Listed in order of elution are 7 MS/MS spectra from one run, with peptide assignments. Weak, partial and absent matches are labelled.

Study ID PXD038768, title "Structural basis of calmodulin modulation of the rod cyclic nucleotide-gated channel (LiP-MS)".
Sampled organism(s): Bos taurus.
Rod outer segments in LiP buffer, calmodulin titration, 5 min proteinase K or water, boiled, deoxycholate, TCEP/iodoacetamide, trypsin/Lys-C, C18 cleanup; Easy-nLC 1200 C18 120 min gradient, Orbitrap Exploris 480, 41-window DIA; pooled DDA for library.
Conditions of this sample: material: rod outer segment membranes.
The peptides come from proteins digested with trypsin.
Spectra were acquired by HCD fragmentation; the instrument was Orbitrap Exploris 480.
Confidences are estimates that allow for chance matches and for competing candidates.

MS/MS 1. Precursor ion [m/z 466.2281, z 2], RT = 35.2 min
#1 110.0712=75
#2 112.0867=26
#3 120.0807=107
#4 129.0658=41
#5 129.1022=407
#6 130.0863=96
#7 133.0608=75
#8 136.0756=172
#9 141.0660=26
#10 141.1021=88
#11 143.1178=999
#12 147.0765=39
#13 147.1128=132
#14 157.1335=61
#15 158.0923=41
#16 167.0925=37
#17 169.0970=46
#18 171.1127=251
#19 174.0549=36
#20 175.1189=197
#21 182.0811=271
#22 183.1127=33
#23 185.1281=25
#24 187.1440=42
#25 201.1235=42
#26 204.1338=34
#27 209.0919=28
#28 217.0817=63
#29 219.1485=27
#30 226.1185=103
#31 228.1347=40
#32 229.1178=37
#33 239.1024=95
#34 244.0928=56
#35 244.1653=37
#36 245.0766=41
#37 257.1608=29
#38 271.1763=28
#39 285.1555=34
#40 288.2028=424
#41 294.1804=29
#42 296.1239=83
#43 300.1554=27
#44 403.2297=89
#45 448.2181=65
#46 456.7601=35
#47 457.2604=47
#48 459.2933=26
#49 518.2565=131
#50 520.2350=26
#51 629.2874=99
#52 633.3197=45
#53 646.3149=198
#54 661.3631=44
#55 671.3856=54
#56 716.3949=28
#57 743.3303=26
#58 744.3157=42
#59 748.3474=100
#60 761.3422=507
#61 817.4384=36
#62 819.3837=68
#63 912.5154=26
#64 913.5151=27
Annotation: R-NH3 immonium (112.0867), a2+ (143.1178), y1-NH3+ (158.0923), b2+ (171.1127), y1+ (175.1189), internal LD-CO (201.1235), internal LD (229.1178), internal DQ (244.0928), y2-NH3+ (271.1763), y2+ (288.2028), y3+ (403.2297), y4+ (518.2565), y5-NH3+ (629.2874), y5+ (646.3149), y6-H2O+ (743.3303), y6-NH3+ (744.3157), y6+ (761.3422)
Hits:
1. GLDQDDLR - high
Modified residues: none | From protein: Unconventional myosin-VI (MYO6, E1BPK6) | Neutral mass: 930.442 Da

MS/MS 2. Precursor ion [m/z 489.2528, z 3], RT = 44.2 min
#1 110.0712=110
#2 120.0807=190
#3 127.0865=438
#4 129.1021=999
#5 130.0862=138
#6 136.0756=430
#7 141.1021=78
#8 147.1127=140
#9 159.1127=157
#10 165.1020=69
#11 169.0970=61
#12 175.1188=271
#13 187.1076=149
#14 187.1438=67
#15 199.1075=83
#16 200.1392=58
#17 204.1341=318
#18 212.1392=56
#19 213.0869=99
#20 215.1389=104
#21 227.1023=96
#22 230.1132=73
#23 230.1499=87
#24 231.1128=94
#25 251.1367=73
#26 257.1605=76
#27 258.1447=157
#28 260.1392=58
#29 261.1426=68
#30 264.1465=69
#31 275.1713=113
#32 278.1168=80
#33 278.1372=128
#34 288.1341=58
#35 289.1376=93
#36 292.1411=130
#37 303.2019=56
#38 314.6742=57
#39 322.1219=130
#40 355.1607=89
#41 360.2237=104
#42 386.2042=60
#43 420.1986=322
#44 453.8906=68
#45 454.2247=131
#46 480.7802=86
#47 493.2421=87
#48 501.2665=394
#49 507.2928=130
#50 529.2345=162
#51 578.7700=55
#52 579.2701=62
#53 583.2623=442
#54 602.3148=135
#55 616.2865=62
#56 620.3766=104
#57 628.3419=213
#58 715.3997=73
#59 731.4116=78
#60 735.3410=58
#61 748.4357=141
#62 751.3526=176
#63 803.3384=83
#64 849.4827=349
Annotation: H immonium (110.0712), a1+ (127.0865), y1-H2O+ (129.1021), y1-NH3+ (130.0862), Y immonium (136.0756), y1+ (147.1127), y4++ (251.1367), y2-H2O+ (257.1605), y2-NH3+ (258.1447), a2+ (264.1465), y2+ (275.1713), b2+ (292.1411), internal PEQ (355.1607), y3-H2O+ (386.2042), b3+ (420.1986), y4+ (501.2665), b4+ (583.2623), y5+ (602.3148), y6+ (715.3997), b6+ (751.3526)
Hits:
1. (cam)-PHQYPALTPEQK - low
2. PH(cam)QYPALTPEQK - very low
The peaks do not settle the modification site.
Neutral mass: 1464.737 Da

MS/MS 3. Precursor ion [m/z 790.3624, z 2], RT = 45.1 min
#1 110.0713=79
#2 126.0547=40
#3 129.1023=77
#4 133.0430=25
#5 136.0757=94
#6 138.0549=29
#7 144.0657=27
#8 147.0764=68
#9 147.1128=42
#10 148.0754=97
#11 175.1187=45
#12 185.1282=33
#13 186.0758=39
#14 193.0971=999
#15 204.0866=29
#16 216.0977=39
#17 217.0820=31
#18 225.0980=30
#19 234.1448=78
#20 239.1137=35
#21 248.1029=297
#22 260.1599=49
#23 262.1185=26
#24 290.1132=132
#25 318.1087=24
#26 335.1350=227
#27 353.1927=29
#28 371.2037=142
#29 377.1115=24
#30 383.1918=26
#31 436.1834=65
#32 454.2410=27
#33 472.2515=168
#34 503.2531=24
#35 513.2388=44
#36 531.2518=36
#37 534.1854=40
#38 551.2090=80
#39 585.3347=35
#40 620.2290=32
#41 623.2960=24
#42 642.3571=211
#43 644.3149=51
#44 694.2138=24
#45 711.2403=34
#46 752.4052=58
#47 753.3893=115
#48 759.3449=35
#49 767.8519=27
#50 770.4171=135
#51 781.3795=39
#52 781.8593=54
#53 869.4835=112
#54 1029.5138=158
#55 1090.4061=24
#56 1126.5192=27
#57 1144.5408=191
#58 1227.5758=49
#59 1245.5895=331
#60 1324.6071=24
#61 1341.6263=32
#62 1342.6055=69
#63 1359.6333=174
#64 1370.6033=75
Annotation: H immonium (110.0713), y1-H2O+ (129.1023), C(cam) immonium (133.0430), Y immonium (136.0757), y1+ (147.1128), a1+ (193.0971), internal NT (216.0977), internal TD (217.0820), internal HS (225.0980), y2+ (234.1448), internal TH (239.1137), b2-NH3+ (318.1087), b2+ (335.1350), y3-H2O+ (353.1927), y3+ (371.2037), internal TDC(cam) (377.1115), b3+ (436.1834), y4-H2O+ (454.2410), y4+ (472.2515), b4-NH3+ (534.1854), b4+ (551.2090), y5+ (585.3347), y11++ (623.2960), y6+ (642.3571), b5-NH3+ (694.2138), b5+ (711.2403), y7-H2O+ (752.4052), y7-NH3+ (753.3893), y7+ (770.4171), y8+ (869.4835), y9+ (1029.5138), y10+ (1144.5408), y11-H2O+ (1227.5758), y11+ (1245.5895), y12-H2O+ (1341.6263), y12-NH3+ (1342.6055), y12+ (1359.6333)
Hits:
1. (cam)-YNTDC(cam)VQGLTHSK - low
Neutral mass: 1578.710 Da

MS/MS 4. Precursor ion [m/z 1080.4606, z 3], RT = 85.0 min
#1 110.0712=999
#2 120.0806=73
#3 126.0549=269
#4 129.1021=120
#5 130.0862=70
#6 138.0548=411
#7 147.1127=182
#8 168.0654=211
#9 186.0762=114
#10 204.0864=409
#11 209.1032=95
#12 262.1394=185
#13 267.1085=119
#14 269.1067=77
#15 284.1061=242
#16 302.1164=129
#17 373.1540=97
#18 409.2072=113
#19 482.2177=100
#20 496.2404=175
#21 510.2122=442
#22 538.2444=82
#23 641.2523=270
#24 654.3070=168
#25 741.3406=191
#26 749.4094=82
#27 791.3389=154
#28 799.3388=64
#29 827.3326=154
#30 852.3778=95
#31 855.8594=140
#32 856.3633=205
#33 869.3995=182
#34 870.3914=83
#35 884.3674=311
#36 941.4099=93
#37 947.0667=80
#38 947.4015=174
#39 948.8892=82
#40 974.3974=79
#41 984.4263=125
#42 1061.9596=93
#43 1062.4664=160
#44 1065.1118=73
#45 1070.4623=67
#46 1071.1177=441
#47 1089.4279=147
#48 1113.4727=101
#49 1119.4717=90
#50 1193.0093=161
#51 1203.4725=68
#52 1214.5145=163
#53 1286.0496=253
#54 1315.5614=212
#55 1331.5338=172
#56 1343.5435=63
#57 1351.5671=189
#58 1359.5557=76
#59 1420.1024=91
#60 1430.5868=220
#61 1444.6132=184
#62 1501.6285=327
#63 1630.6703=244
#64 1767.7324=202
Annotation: H immonium (110.0712), F immonium (120.0806), y1-H2O+ (129.1021), y1-NH3+ (130.0862), y1+ (147.1127), internal AH (209.1032), y2+ (262.1394), internal HE (267.1085), internal HM (269.1067), y3+ (409.2072), y4+ (496.2404), b5+ (538.2444), y6+ (654.3070), y7+ (741.3406), y8-NH3+ (852.3778), y8+ (869.3995), y16++ (884.3674), y9+ (984.4263), y19++ (1061.9596), y19++ isotope (1062.4664), y10+ (1113.4727), y20++ (1119.4717), y21++ (1193.0093), y11+ (1214.5145), y22++ (1286.0496), y12+ (1315.5614), y23++ (1351.5671), b11+ (1359.5557), y24++ (1420.1024), y13+ (1430.5868), y14+ (1501.6285), y15+ (1630.6703), y16+ (1767.7324)
Hits:
1. M(ox)T(-h2o)VAHMWFDNQIHEADTTEDQSGTSFDK - medium
Neutral mass: 3238.360 Da

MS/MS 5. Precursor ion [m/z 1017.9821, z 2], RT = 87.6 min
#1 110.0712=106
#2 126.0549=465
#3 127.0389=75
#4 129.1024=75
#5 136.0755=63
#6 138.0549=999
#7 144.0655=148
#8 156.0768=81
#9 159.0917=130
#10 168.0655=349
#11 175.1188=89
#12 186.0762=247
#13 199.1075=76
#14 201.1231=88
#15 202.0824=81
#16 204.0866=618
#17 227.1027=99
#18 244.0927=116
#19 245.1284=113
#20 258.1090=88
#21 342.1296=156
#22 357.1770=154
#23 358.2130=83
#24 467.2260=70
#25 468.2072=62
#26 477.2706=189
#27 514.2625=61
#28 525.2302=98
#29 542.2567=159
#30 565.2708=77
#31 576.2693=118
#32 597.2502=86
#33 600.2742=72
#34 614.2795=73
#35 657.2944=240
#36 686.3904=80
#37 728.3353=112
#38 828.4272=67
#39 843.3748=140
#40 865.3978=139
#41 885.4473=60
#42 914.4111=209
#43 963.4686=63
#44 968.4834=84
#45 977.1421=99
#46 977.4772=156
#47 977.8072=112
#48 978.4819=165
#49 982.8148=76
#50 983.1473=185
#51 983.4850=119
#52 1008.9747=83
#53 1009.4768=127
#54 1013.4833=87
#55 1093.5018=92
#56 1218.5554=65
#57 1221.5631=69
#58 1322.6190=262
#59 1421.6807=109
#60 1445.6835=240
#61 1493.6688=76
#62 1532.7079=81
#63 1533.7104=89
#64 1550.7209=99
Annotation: H immonium (110.0712), Y immonium (136.0755), y1+ (175.1188), b2+ (244.0927), b3+ (357.1770), b4-H2O+ (467.2260), b4-NH3+ (468.2072), y4+ (565.2708), b5-NH3+ (597.2502), b5+ (614.2795), y5+ (728.3353), y6+ (865.3978), y7+ (978.4819), precursor-H2O++ (1008.9747), precursor-H2O++ isotope (1009.4768), y8+ (1093.5018), y9+ (1221.5631), y10+ (1322.6190), y11+ (1421.6807), y12-H2O+ (1532.7079), y12-H2O+ isotope (1533.7104), y12+ (1550.7209)
Hits:
1. QDLQEVTQDLHYENFR - high
Modified residues: none | From protein: Septin-2 (SEPTIN2, Q2NKY7) | Neutral mass: 2033.950 Da

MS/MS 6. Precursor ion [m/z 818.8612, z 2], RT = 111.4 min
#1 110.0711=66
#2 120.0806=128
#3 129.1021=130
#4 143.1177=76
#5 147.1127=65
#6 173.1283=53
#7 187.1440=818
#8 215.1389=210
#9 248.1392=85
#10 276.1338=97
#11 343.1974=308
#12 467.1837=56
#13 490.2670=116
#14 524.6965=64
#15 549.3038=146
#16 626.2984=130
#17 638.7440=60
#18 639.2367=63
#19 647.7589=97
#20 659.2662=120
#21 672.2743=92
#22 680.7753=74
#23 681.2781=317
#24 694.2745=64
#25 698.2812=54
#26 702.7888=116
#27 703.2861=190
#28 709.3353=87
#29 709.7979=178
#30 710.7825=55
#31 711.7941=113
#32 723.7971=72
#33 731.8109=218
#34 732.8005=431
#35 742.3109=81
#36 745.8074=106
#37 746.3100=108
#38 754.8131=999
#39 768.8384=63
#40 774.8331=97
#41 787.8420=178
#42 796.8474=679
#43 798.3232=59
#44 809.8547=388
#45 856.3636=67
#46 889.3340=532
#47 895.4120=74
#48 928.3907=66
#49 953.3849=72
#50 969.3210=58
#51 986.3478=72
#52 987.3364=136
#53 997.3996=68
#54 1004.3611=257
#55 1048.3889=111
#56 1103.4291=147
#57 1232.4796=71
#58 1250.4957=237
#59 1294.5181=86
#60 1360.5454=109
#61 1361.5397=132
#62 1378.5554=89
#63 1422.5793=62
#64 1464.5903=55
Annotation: F immonium (120.0806), y1-H2O+ (129.1021), y1+ (147.1127), a2+ (187.1440), b2+ (215.1389), b3+ (343.1974), b4+ (490.2670), y8++ (524.6965), y5+ (549.3038), y10++ (647.7589), y11-H2O++ (702.7888), y11-NH3++ (703.2861), y6+ (709.3353), y11++ (711.7941), b6+ (742.3109), precursor-H2O++ (809.8547), y7+ (895.4120), b7+ (928.3907), y8+ (1048.3889), y10+ (1294.5181), y11+ (1422.5793)
Hits:
1. TIQFVDWC(cam)PTGFK with a calcium ion in place of two protons (+37.947 Da); the site is not settled - fairly high
Neutral mass: 1635.708 Da

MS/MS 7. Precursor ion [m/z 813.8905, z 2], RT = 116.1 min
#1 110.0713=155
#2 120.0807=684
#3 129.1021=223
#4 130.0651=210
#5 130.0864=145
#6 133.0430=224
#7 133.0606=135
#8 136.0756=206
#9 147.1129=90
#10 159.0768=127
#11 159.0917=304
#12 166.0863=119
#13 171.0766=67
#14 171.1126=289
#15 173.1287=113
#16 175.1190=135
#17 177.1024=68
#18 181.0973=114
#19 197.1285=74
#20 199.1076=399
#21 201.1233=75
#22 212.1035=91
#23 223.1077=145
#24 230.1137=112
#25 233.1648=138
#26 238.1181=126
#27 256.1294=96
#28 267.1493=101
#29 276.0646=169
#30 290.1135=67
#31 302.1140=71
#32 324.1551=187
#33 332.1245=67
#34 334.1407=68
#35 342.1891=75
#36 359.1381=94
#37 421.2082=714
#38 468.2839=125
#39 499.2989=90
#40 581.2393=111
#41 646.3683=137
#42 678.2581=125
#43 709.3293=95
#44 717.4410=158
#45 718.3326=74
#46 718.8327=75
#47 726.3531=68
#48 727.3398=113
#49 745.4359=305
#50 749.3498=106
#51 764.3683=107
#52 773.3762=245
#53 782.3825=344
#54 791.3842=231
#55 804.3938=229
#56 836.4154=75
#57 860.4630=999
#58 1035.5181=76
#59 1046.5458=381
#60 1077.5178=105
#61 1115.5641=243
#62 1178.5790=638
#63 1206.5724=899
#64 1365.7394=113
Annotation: F immonium (120.0807), C(cam) immonium (133.0430), internal TG (159.0768), W immonium (159.0917), y1+ (166.0863), internal PT-CO (171.1126), internal PT-H2O (181.0973), internal PT (199.1076), y2+ (223.1077), internal PTG-H2O (238.1181), internal PTG (256.1294), internal DW (302.1140), y3+ (324.1551), internal C(cam)PT (359.1381), y4+ (421.2082), b4+ (499.2989), y5+ (581.2393), b5+ (646.3683), a6+ (717.4410), b6+ (745.4359), b7+ (860.4630), b8+ (1046.5458), a9+ (1178.5790), b9+ (1206.5724)
Hits:
1. RTIQFVDWC(cam)PTGF - high
Modified residues: carbamidomethylation on C9 | Neutral mass: 1625.766 Da